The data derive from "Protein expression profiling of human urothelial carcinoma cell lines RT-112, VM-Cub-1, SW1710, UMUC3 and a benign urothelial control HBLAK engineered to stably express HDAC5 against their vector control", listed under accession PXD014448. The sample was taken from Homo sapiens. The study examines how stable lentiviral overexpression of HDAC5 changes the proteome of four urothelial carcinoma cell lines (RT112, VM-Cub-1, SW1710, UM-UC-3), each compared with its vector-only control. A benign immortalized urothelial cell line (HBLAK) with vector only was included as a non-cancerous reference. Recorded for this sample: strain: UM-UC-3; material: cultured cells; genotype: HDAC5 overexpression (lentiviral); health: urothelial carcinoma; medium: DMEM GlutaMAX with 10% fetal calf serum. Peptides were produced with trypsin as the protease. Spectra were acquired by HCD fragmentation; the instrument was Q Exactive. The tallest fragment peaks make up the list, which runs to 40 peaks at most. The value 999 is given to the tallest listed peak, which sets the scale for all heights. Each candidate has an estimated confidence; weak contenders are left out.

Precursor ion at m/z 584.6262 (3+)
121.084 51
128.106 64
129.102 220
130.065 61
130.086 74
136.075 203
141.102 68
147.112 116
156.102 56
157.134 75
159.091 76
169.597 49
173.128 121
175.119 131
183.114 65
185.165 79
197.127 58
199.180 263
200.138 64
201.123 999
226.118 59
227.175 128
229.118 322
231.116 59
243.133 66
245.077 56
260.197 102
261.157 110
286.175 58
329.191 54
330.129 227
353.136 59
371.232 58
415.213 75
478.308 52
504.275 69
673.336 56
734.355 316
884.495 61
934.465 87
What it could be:
#1 DLVDDIFTVTEDEIK: 90%
Molecular formula: C77H122N16O30; Share of listed intensity explained: 55%; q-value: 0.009; Measured neutral mass: 1750.857 Da
Matched peaks:
129.102	y1-H2O
130.086	y1-NH3
147.112	y1
201.123	a2
229.118	b2
243.133	internal EI
245.077	internal ED
260.197	y2
261.157	internal IF
330.129	internal VDD
371.232	y3-H2O
734.355	y6
934.465	y8